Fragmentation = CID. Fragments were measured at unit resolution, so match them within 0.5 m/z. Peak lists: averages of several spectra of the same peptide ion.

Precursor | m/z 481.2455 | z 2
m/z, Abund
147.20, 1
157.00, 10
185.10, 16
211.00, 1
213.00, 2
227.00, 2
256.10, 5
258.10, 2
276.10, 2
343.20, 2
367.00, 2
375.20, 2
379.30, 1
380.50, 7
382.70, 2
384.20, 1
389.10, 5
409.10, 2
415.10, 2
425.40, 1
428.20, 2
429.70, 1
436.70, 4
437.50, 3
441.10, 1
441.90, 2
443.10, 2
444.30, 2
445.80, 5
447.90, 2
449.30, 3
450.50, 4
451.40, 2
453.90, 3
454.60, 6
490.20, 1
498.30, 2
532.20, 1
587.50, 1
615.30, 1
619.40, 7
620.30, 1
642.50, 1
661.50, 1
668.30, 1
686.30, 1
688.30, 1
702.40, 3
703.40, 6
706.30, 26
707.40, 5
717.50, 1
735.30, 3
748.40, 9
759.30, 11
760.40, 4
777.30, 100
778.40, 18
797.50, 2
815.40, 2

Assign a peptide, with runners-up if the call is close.
ALASEDVEK
Posterior probability: 99%
Close rivals: none

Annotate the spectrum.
[(619.40, "y5"), (706.30, "y6"), (777.30, "y7"), (389.10, "y7^2"), (445.80, "y8^2"), (185.10, "b2"), (256.10, "b3"), (815.40, "b8"), (759.30, "y7-H2O"), (157.00, "a2"), (444.30, "a5"), (620.30, "y5 M+1"), (707.40, "y6 M+1"), (778.40, "y7 M+1")]

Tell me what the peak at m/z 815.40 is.
For m/z 815.40, the assignment is b8: the first 8 residues (ALASEDVE), charge 1+.

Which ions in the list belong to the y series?
y5, y6, y7 and y8.